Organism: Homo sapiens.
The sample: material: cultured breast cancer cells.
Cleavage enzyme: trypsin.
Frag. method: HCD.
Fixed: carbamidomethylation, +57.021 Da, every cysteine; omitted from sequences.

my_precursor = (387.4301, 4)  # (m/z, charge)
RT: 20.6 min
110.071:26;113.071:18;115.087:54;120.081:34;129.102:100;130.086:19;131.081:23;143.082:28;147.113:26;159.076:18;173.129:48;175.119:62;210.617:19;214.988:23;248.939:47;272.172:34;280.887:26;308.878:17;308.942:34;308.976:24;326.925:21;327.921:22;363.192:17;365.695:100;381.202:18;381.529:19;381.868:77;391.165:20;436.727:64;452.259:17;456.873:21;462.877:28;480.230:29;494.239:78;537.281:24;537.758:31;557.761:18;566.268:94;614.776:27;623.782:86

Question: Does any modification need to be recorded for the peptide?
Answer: Negative.

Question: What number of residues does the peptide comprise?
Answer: Its length is 14 residues.

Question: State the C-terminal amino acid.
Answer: R, arginine.

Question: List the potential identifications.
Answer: AAGTDGSDFQHRER
Estimated confidence: 0.99

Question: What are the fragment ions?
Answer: 566.268 -> y9++; 623.782 -> y10++; 494.239 -> y7++; 436.727 -> y6++; 175.119 -> y1; 115.087 -> a2; 120.081 -> imm. F; 537.758 -> y8++; 143.082 -> b2; 614.776 -> y10-H2O++; 110.071 -> imm. H; 131.081 -> int(GT-CO); 159.076 -> int(GT); 363.192 -> y5++

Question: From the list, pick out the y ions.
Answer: y1, y5, y6, y7, y8, y9 and y10.

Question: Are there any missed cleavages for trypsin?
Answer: 1 (after R12).

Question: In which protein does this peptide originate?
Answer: Protein jagunal homolog 1 (JAGN1, Q8N5M9), residues 9 to 22.